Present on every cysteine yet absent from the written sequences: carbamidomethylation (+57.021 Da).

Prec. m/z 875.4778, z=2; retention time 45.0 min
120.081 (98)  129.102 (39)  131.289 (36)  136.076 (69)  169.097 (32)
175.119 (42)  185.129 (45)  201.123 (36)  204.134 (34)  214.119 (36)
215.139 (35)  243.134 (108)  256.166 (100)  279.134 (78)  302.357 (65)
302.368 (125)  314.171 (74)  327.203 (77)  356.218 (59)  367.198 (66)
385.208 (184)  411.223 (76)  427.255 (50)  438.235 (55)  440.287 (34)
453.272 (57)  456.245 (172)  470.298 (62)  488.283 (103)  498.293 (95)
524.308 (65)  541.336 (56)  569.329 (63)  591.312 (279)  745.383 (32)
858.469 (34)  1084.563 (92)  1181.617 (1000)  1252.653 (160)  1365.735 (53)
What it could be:
  AALELAPPELAADIAER (99%)
Modifications: none
Elemental formula: C77H128N20O26
Monoisotopic mass: 1748.9309 Da
Error: +5.8 ppm
Share of listed intensity explained: 73%
Bonds covered: 9 of 16
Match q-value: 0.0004
Neutral mass: 1748.941 Da
Stretches of unproven order: A1-L3, P8-E9, A11-D13, I14-E16
Fragment assignments:
int AP	169.097
y1	175.119
int AL	185.129
int LE-CO	215.139
int LE	243.134
b3	256.166
int ALE	314.171
int LEL	356.218
b4-H2O	367.198
b4	385.208
int ELAP	411.223
int ALEL	427.255
a5	470.298
y4	488.283
b5	498.293
a6	541.336
b6	569.329
y11(2+)	591.312
y7	745.383
y8	858.469
y10	1084.563
y11	1181.617
y12	1252.653
y13	1365.735

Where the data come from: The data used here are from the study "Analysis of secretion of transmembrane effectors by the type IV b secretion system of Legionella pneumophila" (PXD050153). The sample was sourced from Legionella pneumophila. Enzyme: trypsin. Peptides were fragmented with HCD and the spectra were recorded on Q Exactive.